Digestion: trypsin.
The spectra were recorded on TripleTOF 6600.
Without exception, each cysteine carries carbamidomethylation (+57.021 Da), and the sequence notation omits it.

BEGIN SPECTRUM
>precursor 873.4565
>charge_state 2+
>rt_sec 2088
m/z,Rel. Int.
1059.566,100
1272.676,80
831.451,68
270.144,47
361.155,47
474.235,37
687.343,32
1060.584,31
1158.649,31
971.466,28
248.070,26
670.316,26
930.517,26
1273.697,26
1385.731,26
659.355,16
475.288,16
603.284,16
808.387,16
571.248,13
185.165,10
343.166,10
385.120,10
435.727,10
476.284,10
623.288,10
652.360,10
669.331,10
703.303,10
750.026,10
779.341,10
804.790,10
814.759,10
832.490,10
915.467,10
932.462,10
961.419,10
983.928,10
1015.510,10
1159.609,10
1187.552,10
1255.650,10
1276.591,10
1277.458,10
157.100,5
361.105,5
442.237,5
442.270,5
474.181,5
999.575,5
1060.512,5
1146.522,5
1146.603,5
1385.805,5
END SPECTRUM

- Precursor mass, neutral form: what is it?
  1744.898 Da. Working: subtract the proton mass 1.00728 from the m/z, then multiply by 2.

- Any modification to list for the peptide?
  No modification to report.

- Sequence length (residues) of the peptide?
  A total of 16 residues.

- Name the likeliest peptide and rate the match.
  SCLLNVEVPTSALTNK
How sure: 99%
Other possibilities: none found

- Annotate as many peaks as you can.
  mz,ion
248.070,b2
361.155,b3
474.235,b4
475.288,y4
571.248,b5-NH3
659.355,a6
669.331,b6-H2O
670.316,b6-NH3
687.343,b6
831.451,y8
915.467,b8
930.517,y9
1059.566,y10
1158.649,y11
1255.650,y12-NH3
1272.676,y12

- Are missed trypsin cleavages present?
  Zero.